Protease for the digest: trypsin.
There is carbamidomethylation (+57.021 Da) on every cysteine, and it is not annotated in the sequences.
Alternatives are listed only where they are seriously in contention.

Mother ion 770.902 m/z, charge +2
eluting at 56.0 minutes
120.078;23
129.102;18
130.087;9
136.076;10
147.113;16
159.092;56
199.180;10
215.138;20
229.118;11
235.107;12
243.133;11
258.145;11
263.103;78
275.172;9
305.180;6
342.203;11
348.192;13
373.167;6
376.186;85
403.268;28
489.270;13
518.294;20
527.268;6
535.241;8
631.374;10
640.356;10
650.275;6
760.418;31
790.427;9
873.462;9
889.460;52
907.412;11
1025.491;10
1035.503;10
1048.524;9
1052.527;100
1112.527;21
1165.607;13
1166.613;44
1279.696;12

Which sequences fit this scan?
FDLLYEELDKQK
Match confidence: 0.99

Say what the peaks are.
120.078  imm. F
129.102  y1-H2O
130.087  y1-NH3
136.076  imm. Y
147.113  y1
215.138  internal-EL-CO
229.118  internal-DL
235.107  a2
243.133  internal-EL
258.145  y2-NH3
263.103  b2
275.172  y2
342.203  internal-DLL
348.192  a3
376.186  b3
403.268  y3
489.270  b4
518.294  y4
535.241  internal-LYEE
631.374  y5
760.418  y6
889.460  y7
1035.503  y8-NH3
1052.527  y8
1165.607  y9

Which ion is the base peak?
At m/z 1052.527: y8, corresponding to the last 8 residues (YEELDKQK), charge 1+.

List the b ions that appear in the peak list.
b2, b3 and b4.

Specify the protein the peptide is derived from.
EDE1 protein (SMACR_08160, A0A8S8ZCT8), residues 308 to 319.